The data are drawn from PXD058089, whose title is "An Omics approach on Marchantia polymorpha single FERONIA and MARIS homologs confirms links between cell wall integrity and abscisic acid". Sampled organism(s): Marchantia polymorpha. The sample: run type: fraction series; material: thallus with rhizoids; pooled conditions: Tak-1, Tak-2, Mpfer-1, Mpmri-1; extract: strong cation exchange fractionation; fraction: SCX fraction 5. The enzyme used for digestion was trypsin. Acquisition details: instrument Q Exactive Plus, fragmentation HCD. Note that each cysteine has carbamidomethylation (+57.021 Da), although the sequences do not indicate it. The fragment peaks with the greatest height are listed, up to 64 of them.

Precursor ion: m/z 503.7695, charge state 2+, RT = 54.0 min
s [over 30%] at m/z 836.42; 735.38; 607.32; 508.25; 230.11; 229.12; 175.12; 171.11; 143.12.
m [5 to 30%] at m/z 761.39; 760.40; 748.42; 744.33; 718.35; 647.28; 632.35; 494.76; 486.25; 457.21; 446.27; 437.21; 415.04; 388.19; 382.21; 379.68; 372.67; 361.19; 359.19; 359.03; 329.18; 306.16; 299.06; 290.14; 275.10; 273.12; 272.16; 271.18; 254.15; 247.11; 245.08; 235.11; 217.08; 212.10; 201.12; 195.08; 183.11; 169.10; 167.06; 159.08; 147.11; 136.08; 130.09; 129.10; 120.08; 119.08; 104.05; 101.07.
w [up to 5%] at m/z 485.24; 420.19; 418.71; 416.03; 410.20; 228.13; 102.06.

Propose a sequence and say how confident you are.
#1 GITQVAFDR [99%]

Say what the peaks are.
Q immonium at 101.07, F immonium at 120.08, a2 at 143.12, b2 at 171.11, y1 at 175.12, int TQ-H2O at 212.10, int QV at 228.13, int TQ at 230.11, b3-H2O at 254.15, b3 at 272.16, y2-NH3 at 273.12, y2 at 290.14, int TQV at 329.18, y6-H2O^2 at 359.19, b4-H2O at 382.21, y7-NH3^2 at 410.20, y7^2 at 418.71, y3-NH3 at 420.19, y3 at 437.21, prec-H2O^2 at 494.76, y4 at 508.25, y5 at 607.32, y6-NH3 at 718.35, y6 at 735.38, y7 at 836.42

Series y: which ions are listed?
y1, y2, y3, y4, y5, y6 and y7.

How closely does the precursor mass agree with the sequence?
Calculation gives m/z 503.7694, hence an error of +0.1 ppm.

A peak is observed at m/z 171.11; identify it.
The signal at m/z 171.11 corresponds to b2, namely the first 2 residues (GI), charge 1+.

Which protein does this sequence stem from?
Large ribosomal subunit protein uL18c (Mp_6g08500, A0AAF6BPX2), residues 155 to 163 (not unique: other genes encoding it, 1).